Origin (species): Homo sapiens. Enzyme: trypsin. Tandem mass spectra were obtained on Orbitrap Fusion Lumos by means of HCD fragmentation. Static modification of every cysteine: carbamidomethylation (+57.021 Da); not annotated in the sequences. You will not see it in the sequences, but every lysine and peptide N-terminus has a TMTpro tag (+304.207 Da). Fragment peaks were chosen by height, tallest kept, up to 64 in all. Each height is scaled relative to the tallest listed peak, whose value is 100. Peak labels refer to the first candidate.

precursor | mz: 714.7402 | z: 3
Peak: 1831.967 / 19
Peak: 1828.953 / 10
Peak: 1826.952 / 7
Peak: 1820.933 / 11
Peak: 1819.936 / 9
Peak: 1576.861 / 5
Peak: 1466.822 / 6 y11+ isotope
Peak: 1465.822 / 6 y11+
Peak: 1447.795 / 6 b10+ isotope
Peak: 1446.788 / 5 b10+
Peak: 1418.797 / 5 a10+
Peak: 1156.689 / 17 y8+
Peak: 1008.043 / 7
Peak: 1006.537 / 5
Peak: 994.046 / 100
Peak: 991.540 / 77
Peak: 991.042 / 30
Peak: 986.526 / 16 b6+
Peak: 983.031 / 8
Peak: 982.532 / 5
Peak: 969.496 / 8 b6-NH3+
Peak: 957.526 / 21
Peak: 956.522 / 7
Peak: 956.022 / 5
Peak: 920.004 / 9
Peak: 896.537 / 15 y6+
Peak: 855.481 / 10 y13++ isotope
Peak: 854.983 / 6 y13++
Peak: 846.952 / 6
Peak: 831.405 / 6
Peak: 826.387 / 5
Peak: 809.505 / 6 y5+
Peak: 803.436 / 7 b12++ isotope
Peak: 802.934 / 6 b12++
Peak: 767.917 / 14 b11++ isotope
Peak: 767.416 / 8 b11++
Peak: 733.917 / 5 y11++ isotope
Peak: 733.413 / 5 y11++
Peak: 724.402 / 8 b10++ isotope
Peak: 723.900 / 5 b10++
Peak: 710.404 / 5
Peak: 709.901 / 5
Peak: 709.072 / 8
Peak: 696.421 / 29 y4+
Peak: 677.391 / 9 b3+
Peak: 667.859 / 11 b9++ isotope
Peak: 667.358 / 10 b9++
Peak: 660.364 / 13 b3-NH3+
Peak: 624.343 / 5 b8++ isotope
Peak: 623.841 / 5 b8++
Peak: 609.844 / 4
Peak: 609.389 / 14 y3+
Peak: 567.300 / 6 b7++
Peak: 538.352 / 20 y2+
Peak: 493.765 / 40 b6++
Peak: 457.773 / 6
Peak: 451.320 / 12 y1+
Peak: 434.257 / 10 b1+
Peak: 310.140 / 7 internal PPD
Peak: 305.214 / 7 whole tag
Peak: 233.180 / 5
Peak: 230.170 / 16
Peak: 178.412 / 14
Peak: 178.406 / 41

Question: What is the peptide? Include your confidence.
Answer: ESRPPDFISISASK
Match probability: 99%

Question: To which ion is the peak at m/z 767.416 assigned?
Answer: You are looking at b11++ at m/z 767.416, which corresponds to the first 11 residues (ESRPPDFISIS), charge 2+.